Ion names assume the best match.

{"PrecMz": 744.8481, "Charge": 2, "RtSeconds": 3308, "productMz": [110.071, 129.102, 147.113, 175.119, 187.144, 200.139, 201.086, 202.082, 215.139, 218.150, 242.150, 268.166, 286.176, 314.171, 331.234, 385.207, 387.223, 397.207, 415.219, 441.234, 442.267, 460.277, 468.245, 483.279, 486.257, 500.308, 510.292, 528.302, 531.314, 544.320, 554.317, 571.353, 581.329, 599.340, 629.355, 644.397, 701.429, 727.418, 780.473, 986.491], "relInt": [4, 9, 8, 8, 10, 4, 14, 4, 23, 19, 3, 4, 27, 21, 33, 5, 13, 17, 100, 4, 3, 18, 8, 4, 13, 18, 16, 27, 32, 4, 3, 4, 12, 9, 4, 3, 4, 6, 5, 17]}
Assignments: y1 at 175.119 | y5 at 544.320 | y9 at 986.491 | b2 at 202.082
Likeliest peptide: NSEATPTEDGAQLR
ID confidence: toss-up
Measured neutral mass: 1487.682 Da

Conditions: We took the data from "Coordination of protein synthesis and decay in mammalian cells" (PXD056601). Species of origin: Mus musculus. Enzymatic digestion was performed using trypsin. Spectra from Orbitrap Exploris 480, fragmentation method HCD.